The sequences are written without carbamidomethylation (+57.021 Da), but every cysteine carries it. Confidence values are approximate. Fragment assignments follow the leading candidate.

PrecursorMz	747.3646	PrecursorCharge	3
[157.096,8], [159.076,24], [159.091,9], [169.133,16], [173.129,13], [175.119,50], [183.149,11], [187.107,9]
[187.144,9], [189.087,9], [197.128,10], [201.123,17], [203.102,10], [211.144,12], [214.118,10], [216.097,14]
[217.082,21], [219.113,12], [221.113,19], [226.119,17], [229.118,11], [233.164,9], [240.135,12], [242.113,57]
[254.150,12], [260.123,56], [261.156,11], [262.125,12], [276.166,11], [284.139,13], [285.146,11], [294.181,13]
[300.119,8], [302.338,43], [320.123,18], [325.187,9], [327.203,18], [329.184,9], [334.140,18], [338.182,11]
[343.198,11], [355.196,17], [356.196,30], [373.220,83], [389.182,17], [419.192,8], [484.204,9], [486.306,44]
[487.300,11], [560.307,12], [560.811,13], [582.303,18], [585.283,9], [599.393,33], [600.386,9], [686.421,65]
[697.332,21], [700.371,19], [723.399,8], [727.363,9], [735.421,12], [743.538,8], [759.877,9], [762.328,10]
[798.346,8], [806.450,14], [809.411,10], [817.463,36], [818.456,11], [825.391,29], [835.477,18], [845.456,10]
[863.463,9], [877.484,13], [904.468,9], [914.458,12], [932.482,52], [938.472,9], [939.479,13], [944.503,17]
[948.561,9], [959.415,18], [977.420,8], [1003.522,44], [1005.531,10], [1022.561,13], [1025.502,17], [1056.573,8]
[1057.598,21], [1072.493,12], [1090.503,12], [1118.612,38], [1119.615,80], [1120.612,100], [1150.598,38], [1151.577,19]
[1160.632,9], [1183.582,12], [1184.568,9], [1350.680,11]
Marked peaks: y1 = 175.12 | b2-H2O = 240.14 | y2 = 276.17 | int QSL = 329.18 | int FAD = 334.14 | y3-NH3 = 356.20 | y3 = 373.22 | int PYQ = 389.18 | b4-H2O = 484.20 | y4 = 486.31 | y5 = 599.39 | y6 = 686.42 | b6 = 762.33 | y7 = 817.46 | y8 = 932.48 | b8-H2O = 959.42 | b8 = 977.42 | y9 = 1003.52 | b9-H2O = 1072.49 | b9 = 1090.50 | y10 = 1150.60
Candidates, best first:
1. EKEDPYQSLFADMSLLPTR, probability 90%
Theoretical neutral mass: 2239.0831 Da
Error: -5.0 ppm
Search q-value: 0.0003
Precursor neutral mass: 2239.072 Da
Residues whose order the peaks leave open: E1-Y6, Q7-S8

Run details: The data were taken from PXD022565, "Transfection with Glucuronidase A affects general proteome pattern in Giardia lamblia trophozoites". Sample: Giardia duodenalis assemblage B. The sample: strain: WBC6; material: trophozoites; genotype: wild type (untransfected); medium: modified TYI-S-33. The digesting enzyme was trypsin. Instrument: Q Exactive HF, HCD.